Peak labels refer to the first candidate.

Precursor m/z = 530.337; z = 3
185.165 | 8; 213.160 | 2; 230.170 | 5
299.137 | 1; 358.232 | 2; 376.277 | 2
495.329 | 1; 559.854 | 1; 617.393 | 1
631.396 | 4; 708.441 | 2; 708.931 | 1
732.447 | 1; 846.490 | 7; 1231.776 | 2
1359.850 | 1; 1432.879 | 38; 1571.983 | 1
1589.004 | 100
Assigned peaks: 230.170: tag ion, 358.232: b1, 376.277: y1, 495.329: y4²⁺, 559.854: y5²⁺, 1231.776: y6, 1589.004: prec
Match: [TMT6plex]-QIEQQK[TMT6plex]K[TMT6plex]
Estimated confidence: good
Modifications: a TMT 6/10/11-plex tag on the N-terminus, a TMT 6/10/11-plex tag on K6 and a TMT 6/10/11-plex tag on K7
Molecular formula: C62[13C]12H128N15[15N]3O19
Theoretical neutral mass: 1587.9917 Da
Explained intensity: 63%
Bond coverage: 4 of 6
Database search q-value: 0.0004
Observed mass: 1587.989 Da
Order taken from the database: Q4-K6

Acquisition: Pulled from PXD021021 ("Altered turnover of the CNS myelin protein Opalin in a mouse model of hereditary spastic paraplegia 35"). The sample was taken from Mus musculus. Recorded for this sample: material: brain myelin; mixed conditions: wild type and FA2H knockout at 6, 13 and 17 months. Digest: trypsin. Recorded on LTQ Orbitrap Velos. These are deconvoluted peaks, so an ion of higher charge, the precursor included, can appear at its 1+ m/z.